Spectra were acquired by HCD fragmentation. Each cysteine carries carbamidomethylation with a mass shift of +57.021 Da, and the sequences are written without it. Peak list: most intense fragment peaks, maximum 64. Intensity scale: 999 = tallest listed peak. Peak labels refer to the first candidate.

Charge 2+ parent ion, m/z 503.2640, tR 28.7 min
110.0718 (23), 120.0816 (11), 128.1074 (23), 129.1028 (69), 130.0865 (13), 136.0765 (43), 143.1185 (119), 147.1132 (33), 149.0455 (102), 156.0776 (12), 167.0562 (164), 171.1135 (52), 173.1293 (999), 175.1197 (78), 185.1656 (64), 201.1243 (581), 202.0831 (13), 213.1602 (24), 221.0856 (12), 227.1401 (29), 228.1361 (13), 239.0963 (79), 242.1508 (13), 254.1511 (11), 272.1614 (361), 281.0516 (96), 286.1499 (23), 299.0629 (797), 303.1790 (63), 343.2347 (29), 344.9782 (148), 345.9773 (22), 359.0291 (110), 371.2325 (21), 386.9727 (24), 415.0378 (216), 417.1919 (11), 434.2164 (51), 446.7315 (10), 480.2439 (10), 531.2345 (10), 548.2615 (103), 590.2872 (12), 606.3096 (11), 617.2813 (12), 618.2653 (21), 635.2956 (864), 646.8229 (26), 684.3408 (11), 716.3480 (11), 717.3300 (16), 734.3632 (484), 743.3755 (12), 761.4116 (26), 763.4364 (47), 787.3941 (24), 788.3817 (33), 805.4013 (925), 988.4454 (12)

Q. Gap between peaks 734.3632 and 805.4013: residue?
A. For a gap of 71.0381, the match is alanine (A), with residue mass 71.0371.

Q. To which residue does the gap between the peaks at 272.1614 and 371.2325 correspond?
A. The two peaks differ by 99.0711; this matches valine (V), residue mass 99.0684.

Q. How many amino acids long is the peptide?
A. 10 residues.

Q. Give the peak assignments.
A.
mz,ion
143.1185,internal AV-CO
171.1135,internal AV
173.1293,a2
175.1197,y1
201.1243,b2
202.0831,internal SN
254.1511,b3-H2O
272.1614,b3
286.1499,y3-NH3
303.1790,y3
343.2347,a4
371.2325,b4
417.1919,y4-NH3
434.2164,y4
531.2345,y5-NH3
548.2615,y5
617.2813,y6-H2O
618.2653,y6-NH3
635.2956,y6
716.3480,y7-H2O
734.3632,y7
787.3941,y8-H2O
788.3817,y8-NH3
805.4013,y8

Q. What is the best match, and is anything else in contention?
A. SLAVSNMGAR
Confidence in the match: 99%

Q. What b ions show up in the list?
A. b2, b3 and b4.

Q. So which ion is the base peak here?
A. The annotation at m/z 173.1293 is a2, which stands for the first 2 residues (SL), charge 1+, minus CO.